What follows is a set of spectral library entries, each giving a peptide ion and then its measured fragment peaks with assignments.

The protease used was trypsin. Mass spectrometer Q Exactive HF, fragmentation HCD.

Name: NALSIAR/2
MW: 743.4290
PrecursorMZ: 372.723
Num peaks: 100
110.071 71
113.071 157
116.071 61
120.081 135
129.055 60
129.066 59
129.102 515
130.086 360
136.076 94
141.066 218
141.102 115
143.082 48
143.118 103
146.060 65
147.113 819
155.082 49
157.133 414
158.092 778 a2
166.061 51
169.097 61
169.134 101
171.076 373
171.113 76
171.149 92
173.128 610
175.119 462 y1
179.081 125
183.055 48
185.128 350
186.087 220 b2
189.087 47
197.092 317
197.129 89
199.071 44
199.144 44
199.180 336
201.123 156
204.134 71
215.139 55
226.119 73
227.175 73
229.129 142 y2-NH3
229.634 67
237.123 79
240.134 101
242.114 65
244.129 53
246.156 173 y2
250.155 42
250.652 135
254.150 47
259.092 46
259.166 49
260.124 98
260.197 181
261.156 89
262.140 248
268.164 340
278.150 48
281.161 58 b3-H2O
282.144 67 b3-NH3
285.010 160
286.009 294
286.176 70
287.006 225
299.171 96 b3
305.160 45
307.195 53
312.155 98
315.708 189
320.693 60
337.186 47
342.214 45 y3-NH3
355.070 121
355.161 55
355.198 61
355.693 52
356.070 264
357.067 269
359.240 187 y3
361.208 49
362.182 68
379.209 102
433.221 49
446.272 999 y4
450.246 392
458.262 151
500.298 63
528.291 113
544.346 100
545.282 63
545.321 53
549.314 225
559.356 804 y5
618.335 74
630.339 46
630.397 117 y6
640.377 266
648.346 744
681.405 56
How sure: 99%

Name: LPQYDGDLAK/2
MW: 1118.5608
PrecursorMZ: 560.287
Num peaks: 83
101.071 56 Imm-Q
110.071 270
115.087 122
118.069 45
120.081 999
127.426 38
129.102 241 y1-H2O
130.086 189 y1-NH3
131.118 49
135.014 33
135.090 32
136.076 150 Imm-Y
141.102 51
143.118 81
147.113 315 y1
155.118 44
157.133 78
159.091 76
159.580 35
161.091 39
171.113 94
173.128 47
175.119 104
183.149 136 a2
198.123 110
198.766 34
200.103 40
200.139 309 y2-H2O
201.123 65 y2-NH3
211.144 83 b2
215.138 70
218.150 147 y2
225.616 75
226.118 341
228.134 45
232.140 70
233.164 225
237.697 36
243.134 51
247.108 63
248.412 31
331.234 110 y3
389.181 72 internal-PQY
401.844 32
437.699 41
439.119 42
446.213 106 y8-H2O^2
495.230 184 y9-NH3^2
496.145 55
503.281 160 y5
503.743 637 y9^2
507.226 44
511.324 47
523.898 67
525.874 57
541.907 90
545.277 102
618.309 134 y6
635.313 56
646.816 42
676.258 89 internal-PQYDGD
704.348 52
705.347 168
706.350 200
708.341 97
709.786 110
781.371 475 y7
789.340 85 b7
834.397 47
835.393 157
879.384 177
891.420 199 y8-H2O
892.403 172 y8-NH3
909.428 224 y8
923.435 79
948.474 49
963.432 42
980.453 240
1005.601 46
1005.721 40
1006.481 87 y9
1019.510 80
1117.510 67
How sure: 99%

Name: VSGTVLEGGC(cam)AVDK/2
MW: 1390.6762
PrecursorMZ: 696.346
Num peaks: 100
129.102 142 y1-H2O
130.086 81 y1-NH3
131.082 72
133.061 217
136.076 180
143.118 650
147.113 172 y1
148.149 82
157.133 314
159.113 170 a2
171.113 999
175.119 372
185.128 172
186.087 72
187.108 216 b2
195.087 144
199.145 75
213.123 85
215.139 260
223.963 169
226.119 159 b3-H2O
228.097 155 internal-SGT-H2O
229.071 76
235.144 121
239.106 173
239.175 184
240.134 169
243.134 351
246.109 108 internal-SGT
246.156 424
262.138 109 y2
262.151 219
263.139 113
265.091 392
276.102 77
282.146 104 internal-LEG-H2O
284.197 247
299.172 251
300.155 192 internal-LEG
309.156 99
314.171 193
317.181 95 a4
327.166 468 b4-H2O
345.176 305 b4
361.208 91 y3
374.214 358
398.240 164
413.240 97
416.250 93
426.235 81 b5-H2O
432.244 156 y4
440.250 86
440.691 79
444.237 86
457.150 73
458.259 80
473.284 369
490.226 135
496.206 105
539.317 83 b6-H2O
546.242 124
555.285 74
561.753 107
569.291 75
611.288 157
646.813 79 y13^2
647.310 138
649.297 100 y6
662.823 93
679.303 101
686.324 87
706.319 635 y7
817.349 101 y8-H2O
835.362 630 y8
880.380 100
881.380 119
887.342 85
891.381 181
908.404 397
948.445 769 y9
962.417 186
979.443 949
1009.418 77
1018.447 103
1029.526 73
1047.514 265 y10
1090.487 73
1091.463 240
1092.452 96
1108.486 782
1122.504 89
1152.549 122
1189.549 130
1204.534 107
1205.554 173
1206.582 118
1221.571 328
1275.588 101 y13-NH3
1292.605 150 y13
1293.607 228 y13+i
How sure: 99%

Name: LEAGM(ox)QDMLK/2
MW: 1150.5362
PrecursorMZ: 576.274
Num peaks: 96
101.071 70 Imm-Q
102.055 152 Imm-E
110.071 143
113.421 46
116.070 78
119.049 50
120.080 568
120.657 37
129.102 556 y1-H2O
130.086 295 y1-NH3
131.117 49
136.075 564
141.101 75
143.081 119
143.117 999
147.112 411 y1
155.081 62
157.133 41
169.096 44
171.076 110
171.112 158
171.810 51
172.071 59
173.091 43
173.128 145
175.118 228
178.785 41
183.112 110
183.148 84
186.123 79
187.107 61
187.143 92
187.388 50
189.087 83
197.128 66
199.180 73
200.139 103
201.122 84
203.540 44
212.102 47
215.138 706 a2
224.138 62
225.546 66
226.117 52
226.709 41
228.133 83
231.111 42
242.186 57 y2-H2O
243.133 454 b2
244.128 65
244.165 57
249.123 97
252.131 50
260.196 130 y2
261.039 43
262.138 141
264.590 40
270.144 239
288.155 50
302.147 89
309.572 42
312.154 49
319.139 149
349.169 124
390.212 48
391.179 56 y6^2
515.911 48
540.905 88
553.277 88
561.337 338
599.252 88
617.262 93
626.294 52
634.318 83 y5
634.811 75
679.469 53
689.428 99
694.182 46
698.322 50
699.316 52
716.328 44
717.349 55
734.344 223
774.375 138 y7-CH4SO
781.351 66 y6
838.373 192 y7
845.413 356 y8-CH4SO
888.134 53
909.412 278 y8
974.459 71 y9-CH4SO
990.513 90
991.526 100
1038.454 105 y9
1087.532 62
1105.559 224
1129.363 52
How sure: 95%

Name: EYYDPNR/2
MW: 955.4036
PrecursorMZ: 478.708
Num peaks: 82
101.071 16
102.055 23 a1
110.072 25
112.087 12 Imm-R-NH3
115.087 13
119.049 31
120.081 17
129.066 17
129.102 47
130.086 12
136.076 843 Imm-Y
143.118 24
147.113 20
153.066 11
158.092 31 y1-NH3
167.081 18
170.092 12
175.119 204 y1
185.165 18
193.611 43
195.077 27
202.086 29
207.113 13
212.103 111 internal-PN
213.087 22 internal-DP
220.097 15
224.303 10
224.316 10
229.129 22
230.114 39
233.091 43
233.606 16
240.098 82
241.082 19
246.156 11
247.107 216
247.122 10
251.102 49 internal-YD-CO
258.108 33
265.118 289 a2
272.135 23 y2-NH3
272.172 10
275.103 40 b2-H2O
279.097 80 internal-YD
282.030 14
286.150 16
289.161 34 y2
293.112 28 b2
299.140 19
303.177 18
305.046 19
318.116 13
322.187 10
352.161 14
353.182 33
354.165 32
357.187 10
368.204 38 y3-H2O
369.187 78 y3-NH3
371.192 21
374.214 56
386.214 999 y3
409.901 11
410.170 13
452.251 13
461.248 16
461.741 15
470.254 211
471.230 37
488.257 258
499.225 20
501.241 155 y4
507.187 12
511.225 13
570.298 16
587.326 172
598.294 15
648.306 11
664.305 180 y5
700.410 192
827.365 11 y6
829.452 38
How sure: 99%